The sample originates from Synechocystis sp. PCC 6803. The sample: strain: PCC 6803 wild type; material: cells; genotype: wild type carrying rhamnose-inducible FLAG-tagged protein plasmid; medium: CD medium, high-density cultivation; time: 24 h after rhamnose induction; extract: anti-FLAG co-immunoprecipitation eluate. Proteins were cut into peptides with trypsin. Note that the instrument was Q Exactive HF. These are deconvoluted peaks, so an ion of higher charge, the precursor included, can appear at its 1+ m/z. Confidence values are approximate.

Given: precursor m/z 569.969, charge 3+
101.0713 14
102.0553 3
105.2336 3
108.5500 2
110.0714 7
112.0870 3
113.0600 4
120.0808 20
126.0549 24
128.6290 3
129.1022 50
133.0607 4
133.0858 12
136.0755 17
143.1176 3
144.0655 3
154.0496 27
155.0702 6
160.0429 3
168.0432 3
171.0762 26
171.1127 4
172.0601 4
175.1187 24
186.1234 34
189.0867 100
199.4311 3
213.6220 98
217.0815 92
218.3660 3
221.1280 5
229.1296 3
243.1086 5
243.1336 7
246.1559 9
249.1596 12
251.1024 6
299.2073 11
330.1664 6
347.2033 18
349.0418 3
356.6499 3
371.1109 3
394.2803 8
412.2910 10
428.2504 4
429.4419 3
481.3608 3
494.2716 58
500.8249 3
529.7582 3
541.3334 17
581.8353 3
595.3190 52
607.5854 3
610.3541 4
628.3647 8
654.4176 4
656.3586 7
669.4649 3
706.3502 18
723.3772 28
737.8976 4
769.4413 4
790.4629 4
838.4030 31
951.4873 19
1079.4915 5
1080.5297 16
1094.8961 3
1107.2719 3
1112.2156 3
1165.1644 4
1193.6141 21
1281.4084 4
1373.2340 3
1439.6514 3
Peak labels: y1 at 175.1187; y2 at 246.1559; y3 at 347.2033; y4 at 494.2716; y5 at 595.3190; y6 at 723.3772; y7 at 838.4030; y8 at 951.4873; y9 at 1080.5297; y10 at 1193.6141; b2 at 217.0815; b3 at 330.1664; b6 at 628.3647; y2-NH3 at 229.1296; y6-NH3 at 706.3502; y13-NH3++ at 737.8976; b6-H2O at 610.3541; a2 at 189.0867; IG-CO internal at 143.1176; IG internal at 171.1127; GK internal at 186.1234; EI internal at 243.1336; IGK internal at 299.2073; IGKL internal at 412.2910; EIGK internal at 428.2504; Q immonium at 101.0713; E immonium at 102.0553; R-NH3 immonium at 112.0870; F immonium at 120.0808
Proposed sequence: SEIGKLELDQTFTAR
Probability correct: 0.99
Runners-up: -
PTMs: none
Chemical formula: C74H122N20O26
Explained intensity: 59%
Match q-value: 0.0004
Stretches of unproven order: S1-E2, G4-K5